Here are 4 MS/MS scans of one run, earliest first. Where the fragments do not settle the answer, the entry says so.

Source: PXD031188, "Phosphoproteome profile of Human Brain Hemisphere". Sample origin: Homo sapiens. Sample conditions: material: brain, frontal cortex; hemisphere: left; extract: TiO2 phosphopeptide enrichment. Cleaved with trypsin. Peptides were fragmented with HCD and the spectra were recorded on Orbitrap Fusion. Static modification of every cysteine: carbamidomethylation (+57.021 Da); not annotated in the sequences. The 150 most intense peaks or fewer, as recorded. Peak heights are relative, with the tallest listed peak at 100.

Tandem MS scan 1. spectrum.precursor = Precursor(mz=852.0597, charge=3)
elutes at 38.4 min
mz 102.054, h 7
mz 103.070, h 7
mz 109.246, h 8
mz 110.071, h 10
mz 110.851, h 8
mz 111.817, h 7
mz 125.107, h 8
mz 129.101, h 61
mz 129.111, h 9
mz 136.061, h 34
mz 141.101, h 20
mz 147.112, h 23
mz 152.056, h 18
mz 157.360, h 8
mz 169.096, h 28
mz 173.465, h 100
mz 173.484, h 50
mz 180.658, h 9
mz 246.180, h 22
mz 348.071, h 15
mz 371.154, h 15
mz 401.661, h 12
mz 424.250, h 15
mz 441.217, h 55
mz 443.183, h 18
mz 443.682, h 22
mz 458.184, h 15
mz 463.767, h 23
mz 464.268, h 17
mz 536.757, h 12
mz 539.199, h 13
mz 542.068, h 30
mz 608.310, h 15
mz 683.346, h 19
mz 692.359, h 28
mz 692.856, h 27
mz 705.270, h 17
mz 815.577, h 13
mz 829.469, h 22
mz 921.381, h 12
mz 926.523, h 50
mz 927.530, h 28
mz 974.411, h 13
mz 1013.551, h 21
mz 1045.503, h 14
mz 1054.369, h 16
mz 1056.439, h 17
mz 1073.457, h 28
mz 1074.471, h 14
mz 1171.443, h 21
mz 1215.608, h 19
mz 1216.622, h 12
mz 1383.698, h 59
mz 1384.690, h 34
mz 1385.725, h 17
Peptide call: RS(ph)SQPS(ph)PTAVPASDSPPTKQEVK (confidence 50%); alternatively RSS(ph)QPS(ph)PTAVPASDSPPTKQEVK (confidence 45%)
The fragments leave the site open.
Organism: Homo sapiens
What each peak is under the best match: 102.054 [immonium E]; 129.101 [y1-H2O]; 129.111 [a1]; 141.101 [int PA-CO]; 147.112 [y1]; 169.096 [int PA]; 246.180 [y2]; 371.154 [int PASD]; 401.661 [b7-H3PO4++]; 424.250 [int PPTK]; 441.217 [b4-H3PO4]; 458.184 [int PASDS]; 463.767 [y8++]; 464.268 [y8++ iso1]; 539.199 [b4]; 608.310 [y11++]; 683.346 [y13-H2O++]; 692.359 [y13++]; 692.856 [y13++ iso1]; 705.270 [b6-H3PO4]; 829.469 [y7]; 926.523 [y8]; 927.530 [y8 iso1]; 974.411 [b9-H3PO4]; 1013.551 [y9]; 1054.369 [b9-H2O]; 1073.457 [b10-H3PO4]; 1171.443 [b10]; 1215.608 [y11]; 1383.698 [y13]; 1384.690 [y13 iso1]

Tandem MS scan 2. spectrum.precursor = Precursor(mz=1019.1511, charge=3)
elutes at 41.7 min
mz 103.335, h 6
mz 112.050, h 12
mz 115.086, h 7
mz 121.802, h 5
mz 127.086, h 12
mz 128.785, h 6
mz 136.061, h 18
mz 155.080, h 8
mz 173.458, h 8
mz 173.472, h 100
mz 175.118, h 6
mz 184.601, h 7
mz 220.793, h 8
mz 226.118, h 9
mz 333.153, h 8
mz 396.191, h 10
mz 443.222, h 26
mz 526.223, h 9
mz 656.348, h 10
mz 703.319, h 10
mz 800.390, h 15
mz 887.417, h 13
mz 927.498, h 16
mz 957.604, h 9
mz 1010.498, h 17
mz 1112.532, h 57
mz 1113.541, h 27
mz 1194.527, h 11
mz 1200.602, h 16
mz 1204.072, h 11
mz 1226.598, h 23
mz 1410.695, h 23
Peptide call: SGSPSQQRLS(ph)PQGQQPLSPQSGSPQQQR (confidence 20%); alternatively SGS(ph)PSQQRLSPQGQQPLSPQSGSPQQQR (confidence 15%); alternatively SGSPSQQRLSPQGQQPLS(ph)PQSGSPQQQR (confidence 15%); alternatively SGSPS(ph)QQRLSPQGQQPLSPQSGSPQQQR (confidence 5%); alternatively something else (confidence 45%)
The fragments leave the site open.
What each peak is under the best match: 175.118 [y1]; 526.223 [b6-H2O]; 656.348 [y5]; 800.390 [y7]; 887.417 [y8]; 1010.498 [b10-H3PO4]; 1112.532 [y10]; 1113.541 [y10 iso1]

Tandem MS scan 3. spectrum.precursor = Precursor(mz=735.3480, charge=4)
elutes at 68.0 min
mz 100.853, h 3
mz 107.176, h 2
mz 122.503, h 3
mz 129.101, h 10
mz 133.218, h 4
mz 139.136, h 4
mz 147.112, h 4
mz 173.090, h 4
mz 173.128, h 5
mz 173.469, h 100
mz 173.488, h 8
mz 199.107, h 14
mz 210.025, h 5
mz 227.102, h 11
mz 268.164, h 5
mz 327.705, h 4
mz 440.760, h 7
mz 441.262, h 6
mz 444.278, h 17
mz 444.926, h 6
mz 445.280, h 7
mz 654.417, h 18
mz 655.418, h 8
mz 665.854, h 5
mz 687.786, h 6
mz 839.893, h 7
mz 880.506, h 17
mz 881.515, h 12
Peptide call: AELKKGS(ph)SEES(ph)LGEDPGLAPEPLPTVK (confidence 20%); alternatively AELKKGSS(ph)EES(ph)LGEDPGLAPEPLPTVK (confidence 20%); alternatively AELKKGS(ph)S(ph)EESLGEDPGLAPEPLPTVK (confidence 15%); alternatively something else (confidence 45%)
The fragments leave the site open.
What each peak is under the best match: 129.101 [y1-H2O]; 147.112 [y1]; 173.090 [a2]; 268.164 [int PGL]; 327.705 [y6++]; 440.760 [y8++]; 441.262 [y8++ iso1]; 444.278 [y4]; 445.280 [y4 iso1]; 654.417 [y6]; 655.418 [y6 iso1]; 880.506 [y8]; 881.515 [y8 iso1]

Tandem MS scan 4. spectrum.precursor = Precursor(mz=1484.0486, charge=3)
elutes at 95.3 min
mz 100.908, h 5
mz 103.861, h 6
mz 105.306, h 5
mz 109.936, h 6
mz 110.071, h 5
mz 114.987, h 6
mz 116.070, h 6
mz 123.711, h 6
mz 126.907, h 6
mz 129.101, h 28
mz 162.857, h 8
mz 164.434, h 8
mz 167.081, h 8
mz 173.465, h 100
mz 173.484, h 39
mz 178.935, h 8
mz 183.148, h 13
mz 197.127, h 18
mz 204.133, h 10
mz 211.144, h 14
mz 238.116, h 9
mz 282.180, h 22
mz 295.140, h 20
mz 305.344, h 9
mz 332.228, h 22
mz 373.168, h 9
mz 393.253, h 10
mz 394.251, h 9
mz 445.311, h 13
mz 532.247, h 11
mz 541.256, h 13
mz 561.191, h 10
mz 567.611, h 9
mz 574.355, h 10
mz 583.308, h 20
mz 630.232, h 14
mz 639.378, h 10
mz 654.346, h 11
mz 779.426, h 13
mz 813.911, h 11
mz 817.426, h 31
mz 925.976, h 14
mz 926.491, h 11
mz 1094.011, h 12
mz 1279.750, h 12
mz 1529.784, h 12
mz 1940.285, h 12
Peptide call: IGSDPLAYEPKEDLPVITIDPAS(ph)PQS(ph)PESVDLVNEELKGK (confidence 30%); alternatively IGSDPLAYEPKEDLPVITIDPAS(ph)PQSPES(ph)VDLVNEELKGK (confidence 10%); alternatively IGSDPLAY(ph)EPKEDLPVITIDPASPQS(ph)PESVDLVNEELKGK (confidence 5%); alternatively something else (confidence 55%)
The fragments leave the site open.
What each peak is under the best match: 129.101 [y1-H2O]; 204.133 [y2]; 282.180 [int PLA]; 332.228 [y3]; 373.168 [b4]; 445.311 [y4]; 574.355 [y5]; 583.308 [b6]; 654.346 [b7]; 817.426 [y7]; 925.976 [y17-H3PO4++]